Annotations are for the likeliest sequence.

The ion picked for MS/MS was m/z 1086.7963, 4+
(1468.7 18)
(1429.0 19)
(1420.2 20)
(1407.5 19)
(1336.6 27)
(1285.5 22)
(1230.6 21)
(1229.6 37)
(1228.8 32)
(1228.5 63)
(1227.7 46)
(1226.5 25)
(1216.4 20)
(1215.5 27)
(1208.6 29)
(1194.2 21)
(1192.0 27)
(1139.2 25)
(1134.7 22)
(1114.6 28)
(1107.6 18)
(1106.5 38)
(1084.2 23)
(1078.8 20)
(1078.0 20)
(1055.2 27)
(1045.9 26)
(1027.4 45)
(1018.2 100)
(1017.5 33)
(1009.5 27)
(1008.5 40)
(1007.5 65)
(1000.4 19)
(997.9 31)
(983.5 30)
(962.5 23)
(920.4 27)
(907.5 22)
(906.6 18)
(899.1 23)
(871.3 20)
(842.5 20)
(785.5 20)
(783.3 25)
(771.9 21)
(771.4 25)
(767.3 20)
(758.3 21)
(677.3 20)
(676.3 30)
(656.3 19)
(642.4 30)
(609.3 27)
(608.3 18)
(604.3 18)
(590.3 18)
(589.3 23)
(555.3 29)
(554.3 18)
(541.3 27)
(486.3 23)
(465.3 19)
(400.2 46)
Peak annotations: [(400.2, "y3"), (642.4, "y5"), (920.4, "y7"), (1007.5, "y8"), (1106.5, "y9"), (604.3, "y10^2"), (1336.6, "y11"), (1407.5, "y12"), (783.3, "b7"), (1215.5, "b11"), (608.3, "b11^2"), (771.4, "b14^2"), (1192.0, "b22^2"), (1008.5, "y8 M+1"), (1107.6, "y9 M+1"), (1216.4, "b11 M+1")]
Proposed sequence: LTTPLKEESTDVNLGLDLEGKEPEDNVAETVSYDLEKPR (prob. 0.90)
Molecular formula: C187H303N47O71 | Calculated mass: 4343.1544 Da | Matched intensity: 27% | Bonds covered: 12 of 38 | Protein match: Translation initiation factor IF-2 (infB, Q10XM3) | Neutral mass: 4343.156 Da

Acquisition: Sample source (organism): Trichodesmium erythraeum IMS101. The sample: strain: IMS101. Proteolysis: trypsin. For these measurements the instrument was Orbitrap Fusion. Low-resolution MS/MS; allow 0.5 m/z on fragment masses.